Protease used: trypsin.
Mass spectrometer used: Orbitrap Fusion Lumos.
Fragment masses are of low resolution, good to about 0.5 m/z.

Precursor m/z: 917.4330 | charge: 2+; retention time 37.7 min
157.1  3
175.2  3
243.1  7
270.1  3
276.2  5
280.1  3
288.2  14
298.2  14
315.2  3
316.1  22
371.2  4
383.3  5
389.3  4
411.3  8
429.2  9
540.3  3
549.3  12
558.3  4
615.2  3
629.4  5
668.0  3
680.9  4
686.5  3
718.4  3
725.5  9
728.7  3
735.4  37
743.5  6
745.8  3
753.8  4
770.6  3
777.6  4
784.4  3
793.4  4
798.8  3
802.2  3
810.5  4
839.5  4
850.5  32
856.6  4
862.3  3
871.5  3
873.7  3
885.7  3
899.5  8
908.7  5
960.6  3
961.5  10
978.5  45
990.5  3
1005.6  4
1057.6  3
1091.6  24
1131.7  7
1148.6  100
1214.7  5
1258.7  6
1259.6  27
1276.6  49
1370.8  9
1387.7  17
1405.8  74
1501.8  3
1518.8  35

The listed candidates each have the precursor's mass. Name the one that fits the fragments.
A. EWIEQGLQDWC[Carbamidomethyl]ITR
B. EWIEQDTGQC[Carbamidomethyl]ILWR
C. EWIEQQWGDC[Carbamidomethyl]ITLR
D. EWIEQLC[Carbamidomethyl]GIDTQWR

A, which is EWIEQGLQDWC[Carbamidomethyl]ITR. b and y ions matched: 18 for A, 9 for B, 13 for C and 9 for D.

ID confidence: very strong
Identified fragments:
1148.6  y9
1405.8  y11
1276.6  y10
978.5  y7
735.4  y5
1518.8  y12
850.5  y6
1259.6  y10-17
1091.6  y8
316.1  b2
1387.7  y11-18
288.2  a2
298.2  b2-18
549.3  y4
961.5  y7-17
429.2  b3
725.5  b6-18
411.3  b3-18
1131.7  y9-17
1258.7  y10-18
743.5  b6
276.2  y2
856.6  b7
839.5  b7-17
389.3  y3
558.3  b4
157.1  y1-18
1501.8  y12-17
686.5  b5
718.4  y5-17
960.6  y7-18
175.2  y1
540.3  b4-18